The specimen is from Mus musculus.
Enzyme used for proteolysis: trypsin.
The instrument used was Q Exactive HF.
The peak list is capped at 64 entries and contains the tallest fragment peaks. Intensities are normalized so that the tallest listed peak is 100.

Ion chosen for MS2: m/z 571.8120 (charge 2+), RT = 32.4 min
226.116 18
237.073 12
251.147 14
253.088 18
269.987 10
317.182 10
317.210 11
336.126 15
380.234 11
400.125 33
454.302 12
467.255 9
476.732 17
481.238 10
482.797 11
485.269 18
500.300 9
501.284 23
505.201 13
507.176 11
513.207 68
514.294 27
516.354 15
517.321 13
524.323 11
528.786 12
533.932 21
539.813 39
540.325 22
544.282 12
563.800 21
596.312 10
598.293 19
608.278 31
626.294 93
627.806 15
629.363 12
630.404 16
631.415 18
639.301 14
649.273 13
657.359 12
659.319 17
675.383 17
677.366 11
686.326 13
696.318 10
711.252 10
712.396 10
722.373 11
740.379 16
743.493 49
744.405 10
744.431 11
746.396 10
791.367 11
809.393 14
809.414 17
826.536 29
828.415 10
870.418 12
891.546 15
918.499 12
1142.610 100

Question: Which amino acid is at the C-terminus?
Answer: K, that is, lysine.

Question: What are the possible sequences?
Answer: DHM[Oxidation]ILISIGK
Est. probability: 99%

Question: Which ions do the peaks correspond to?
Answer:
- prec, 1142.610
- b5, 626.294
- b4, 513.207
- y7, 743.493
- prec-CH4SO²⁺, 539.813
- b3, 400.125
- b5-H2O, 608.278
- y8-CH4SO, 826.536
- y9²⁺, 514.294
- a5, 598.293
- b2, 253.088
- y6, 630.404
- b3-CH4SO, 336.126
- y5, 517.321
- y3, 317.210
- y5-NH3, 500.300

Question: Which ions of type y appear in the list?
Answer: y3, y5, y6, y7 and y9.

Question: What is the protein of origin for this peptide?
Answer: Laminin subunit alpha-3 (Lama3, Q61789), residues 2675 to 2684.

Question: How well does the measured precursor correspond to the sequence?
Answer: Calc. m/z 571.8155, error -6.2 ppm.